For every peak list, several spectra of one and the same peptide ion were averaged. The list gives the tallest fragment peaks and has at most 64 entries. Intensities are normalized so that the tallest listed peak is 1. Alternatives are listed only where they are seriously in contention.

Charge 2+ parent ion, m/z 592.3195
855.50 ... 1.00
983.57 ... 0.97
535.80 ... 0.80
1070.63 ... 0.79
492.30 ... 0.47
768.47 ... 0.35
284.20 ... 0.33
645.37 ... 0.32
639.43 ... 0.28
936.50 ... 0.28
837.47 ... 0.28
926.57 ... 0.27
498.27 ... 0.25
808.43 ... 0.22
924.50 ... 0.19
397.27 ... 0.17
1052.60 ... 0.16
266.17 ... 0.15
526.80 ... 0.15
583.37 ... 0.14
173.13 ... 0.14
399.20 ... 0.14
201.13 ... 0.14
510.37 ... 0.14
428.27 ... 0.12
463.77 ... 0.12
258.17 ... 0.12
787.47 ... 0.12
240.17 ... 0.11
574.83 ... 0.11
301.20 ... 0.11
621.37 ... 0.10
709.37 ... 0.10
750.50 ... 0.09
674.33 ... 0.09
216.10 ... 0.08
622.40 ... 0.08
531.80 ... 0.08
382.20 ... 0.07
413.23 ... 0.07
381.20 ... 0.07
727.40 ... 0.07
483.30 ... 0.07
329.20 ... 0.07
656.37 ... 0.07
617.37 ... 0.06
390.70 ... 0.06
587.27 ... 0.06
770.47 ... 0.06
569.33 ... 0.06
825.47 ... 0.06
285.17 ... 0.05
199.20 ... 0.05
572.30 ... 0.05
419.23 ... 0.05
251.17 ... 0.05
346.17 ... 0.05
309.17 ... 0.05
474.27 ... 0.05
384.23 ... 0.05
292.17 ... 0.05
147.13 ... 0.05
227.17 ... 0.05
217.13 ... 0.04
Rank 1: LSGASEELLHK
Confidence in the match: secure
Modified residues: none
Molecular formula: C51H86N14O18
Explained intensity: 72%
Protein: Unconventional myosin-Ib (Myo1b, Q05096)
Interpreted peaks:
  147.13 y1
  284.20 y2
  397.27 y3
  510.37 y4
  639.43 y5
  768.47 y6
  855.50 y7
  428.27 y7²⁺
  926.57 y8
  463.77 y8²⁺
  983.57 y9
  1070.63 y10
  535.80 y10²⁺
  201.13 b2
  258.17 b3
  329.20 b4
  674.33 b7
  787.47 b8
  266.17 y2-H2O
  621.37 y5-H2O
  750.50 y6-H2O
  837.47 y7-H2O
  419.23 y7-H2O²⁺
  483.30 y9-H2O²⁺
  1052.60 y10-H2O
  526.80 y10-H2O²⁺
  240.17 b3-H2O
  656.37 b7-H2O
  173.13 a2
  301.20 a4
  492.30 y9²⁺ or y4-H2O
  583.37 precursor-H2O²⁺

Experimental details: The material is from Rattus norvegicus. MS/MS fragmentation: CID. Fragments were measured at unit resolution, so match them within 0.5 m/z.